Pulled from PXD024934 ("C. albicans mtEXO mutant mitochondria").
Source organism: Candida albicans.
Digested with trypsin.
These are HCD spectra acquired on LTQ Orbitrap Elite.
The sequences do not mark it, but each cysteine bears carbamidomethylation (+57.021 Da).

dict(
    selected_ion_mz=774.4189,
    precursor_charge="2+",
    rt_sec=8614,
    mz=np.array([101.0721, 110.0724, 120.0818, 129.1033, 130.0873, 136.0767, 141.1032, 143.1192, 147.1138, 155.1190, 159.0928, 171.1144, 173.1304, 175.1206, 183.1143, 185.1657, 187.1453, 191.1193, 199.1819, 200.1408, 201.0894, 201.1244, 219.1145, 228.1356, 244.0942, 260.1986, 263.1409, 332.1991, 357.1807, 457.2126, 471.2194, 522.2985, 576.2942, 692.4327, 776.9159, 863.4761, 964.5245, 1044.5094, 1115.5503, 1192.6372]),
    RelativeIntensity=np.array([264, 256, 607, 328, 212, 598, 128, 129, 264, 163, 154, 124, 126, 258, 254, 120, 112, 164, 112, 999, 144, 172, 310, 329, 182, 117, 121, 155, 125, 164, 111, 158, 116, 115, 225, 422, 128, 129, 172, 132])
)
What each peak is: y1 = 147.1138 | y2 = 260.1986 | y4 = 522.2985 | y7 = 863.4761 | y8 = 964.5245 | y10 = 1192.6372 | b2 = 228.1356 | b4 = 471.2194 | y1-18 = 129.1033 | y1-17 = 130.0873 | a2 = 200.1408 | int IQD = 357.1807 | int PMID = 457.2126 | Imm-Q = 101.0721 | Imm-F = 120.0818
ID: NIQDLTPMIDFIK
Certainty: fairly confident, 90%
Also possible: none close
Modified residues: none; Elemental formula: C70H114N16O21S; Theoretical neutral mass: 1546.8065 Da; Mass error: +10.8 ppm; Intensity explained: 49%; Bonds covered: 8 of 12; Species: Candida albicans; Neutral mass: 1546.823 Da; Stretches of unproven order: N1-I2, P7-I9, D10-F11